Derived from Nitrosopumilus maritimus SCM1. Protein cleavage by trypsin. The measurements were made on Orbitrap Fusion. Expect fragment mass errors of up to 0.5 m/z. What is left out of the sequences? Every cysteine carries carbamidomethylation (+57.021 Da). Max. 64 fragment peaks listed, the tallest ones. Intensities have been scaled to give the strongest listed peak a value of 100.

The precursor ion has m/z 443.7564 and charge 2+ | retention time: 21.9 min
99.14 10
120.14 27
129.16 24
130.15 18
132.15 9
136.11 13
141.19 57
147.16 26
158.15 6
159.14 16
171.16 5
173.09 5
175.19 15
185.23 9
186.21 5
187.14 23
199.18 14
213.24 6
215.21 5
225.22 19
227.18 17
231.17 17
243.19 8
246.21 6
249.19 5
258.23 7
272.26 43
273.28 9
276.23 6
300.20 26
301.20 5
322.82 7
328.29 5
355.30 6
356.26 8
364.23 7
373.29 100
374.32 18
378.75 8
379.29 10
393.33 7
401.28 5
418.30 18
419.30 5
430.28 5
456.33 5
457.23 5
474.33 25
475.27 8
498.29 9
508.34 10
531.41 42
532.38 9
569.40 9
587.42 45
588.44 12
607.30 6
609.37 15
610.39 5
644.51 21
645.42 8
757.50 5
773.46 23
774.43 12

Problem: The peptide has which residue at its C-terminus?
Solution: K, lysine.

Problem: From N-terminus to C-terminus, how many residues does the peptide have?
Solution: Number of residues: 7.

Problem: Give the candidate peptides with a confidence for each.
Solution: LWITPEK [confident]

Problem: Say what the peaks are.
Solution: 147.16 y1 | 276.23 y2 | 373.29 y3 | 474.33 y4 | 587.42 y5 | 773.46 y6 | 300.20 b2 | 129.16 y1-H2O | 258.23 y2-H2O | 355.30 y3-H2O | 356.26 y3-NH3 | 456.33 y4-H2O | 457.23 y4-NH3 | 569.40 y5-H2O | 272.26 a2 | 159.14 imm(W) | 374.32 y3 isotope | 475.27 y4 isotope | 588.44 y5 isotope | 774.43 y6 isotope

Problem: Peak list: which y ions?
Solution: y1, y2, y3, y4, y5 and y6.

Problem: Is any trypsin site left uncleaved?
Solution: There are none.

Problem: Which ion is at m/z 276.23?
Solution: You are looking at y2 at m/z 276.23, which corresponds to the last 2 residues (EK), charge 1+.

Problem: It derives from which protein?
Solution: Uncharacterized protein (Nmar_1270, A9A1I7), residues 89 to 95.